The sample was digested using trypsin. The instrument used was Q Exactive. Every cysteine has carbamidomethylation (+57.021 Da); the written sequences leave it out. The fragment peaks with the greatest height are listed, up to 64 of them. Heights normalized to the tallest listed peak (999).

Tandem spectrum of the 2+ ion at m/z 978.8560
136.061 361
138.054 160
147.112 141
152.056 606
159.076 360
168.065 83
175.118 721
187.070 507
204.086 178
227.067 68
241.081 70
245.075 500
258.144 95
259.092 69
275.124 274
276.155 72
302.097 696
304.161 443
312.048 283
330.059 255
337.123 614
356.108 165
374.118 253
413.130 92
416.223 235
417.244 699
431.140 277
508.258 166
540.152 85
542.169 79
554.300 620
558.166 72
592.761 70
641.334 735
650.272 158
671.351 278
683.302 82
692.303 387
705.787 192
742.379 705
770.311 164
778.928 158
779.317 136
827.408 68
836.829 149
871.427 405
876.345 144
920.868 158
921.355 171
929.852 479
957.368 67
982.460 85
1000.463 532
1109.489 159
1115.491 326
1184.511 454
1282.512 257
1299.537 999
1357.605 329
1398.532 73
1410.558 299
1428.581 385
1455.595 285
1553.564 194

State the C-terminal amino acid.
That is arginine (R).

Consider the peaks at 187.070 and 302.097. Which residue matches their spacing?
That is a gap of 115.027, so it matches aspartate (D) (residue mass 115.027).

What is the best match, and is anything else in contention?
DADEEDS(ph)DEETSHLER [secure, 99%]

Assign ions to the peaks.
a2 159.076
y1 175.118
b2 187.070
int(DE-18) 227.067
int(EE-18) 241.081
int(DE) 245.075
int(EE) 259.092
b3 302.097
y2 304.161
int(DEE-18) 356.108
int(DEE) 374.118
b4-18 413.130
y3 417.244
b4 431.140
b5-18 542.169
y4 554.300
y10-98^2 592.761
y5 641.334
y11-98^2 650.272
y6 742.379
y13-98^2 779.317
y14-98^2 836.829
y7 871.427
p-98^2 929.852
y8-18 982.460
y8 1000.463
y9 1115.491
y10-98 1184.511
y11-98 1299.537
y12-98 1428.581

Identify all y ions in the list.
y1, y2, y3, y4, y5, y6, y7, y8 and y9.